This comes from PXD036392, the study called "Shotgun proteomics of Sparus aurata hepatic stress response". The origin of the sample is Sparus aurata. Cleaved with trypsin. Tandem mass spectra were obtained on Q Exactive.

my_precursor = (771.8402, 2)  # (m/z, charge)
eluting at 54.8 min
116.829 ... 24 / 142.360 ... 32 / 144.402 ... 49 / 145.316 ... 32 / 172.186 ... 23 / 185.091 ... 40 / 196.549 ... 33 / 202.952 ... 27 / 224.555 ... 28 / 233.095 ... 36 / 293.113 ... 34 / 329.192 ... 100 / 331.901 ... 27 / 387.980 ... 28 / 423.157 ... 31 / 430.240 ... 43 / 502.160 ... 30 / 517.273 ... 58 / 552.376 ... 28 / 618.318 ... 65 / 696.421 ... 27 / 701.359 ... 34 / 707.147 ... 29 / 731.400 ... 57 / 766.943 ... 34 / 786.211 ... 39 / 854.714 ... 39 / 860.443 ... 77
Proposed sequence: EMSGDYELTSTPGR, 90%
Molecular formula: C63H99N17O26S
Calculated mass: 1541.6668 Da
Peaks accounted for:
116.829 ... 24 n/a / 142.360 ... 32 n/a / 144.402 ... 49 n/a / 145.316 ... 32 n/a / 172.186 ... 23 n/a / 185.091 ... 40 n/a / 196.549 ... 33 n/a / 202.952 ... 27 n/a / 224.555 ... 28 n/a / 233.095 ... 36 a2 / 293.113 ... 34 internal YE / 329.192 ... 100 y3 / 331.901 ... 27 n/a / 387.980 ... 28 n/a / 423.157 ... 31 n/a / 430.240 ... 43 y4 / 502.160 ... 30 b5-H2O / 517.273 ... 58 y5 / 552.376 ... 28 n/a / 618.318 ... 65 y6 / 696.421 ... 27 n/a / 701.359 ... 34 n/a / 707.147 ... 29 n/a / 731.400 ... 57 y7 / 766.943 ... 34 n/a / 786.211 ... 39 n/a / 854.714 ... 39 n/a / 860.443 ... 77 y8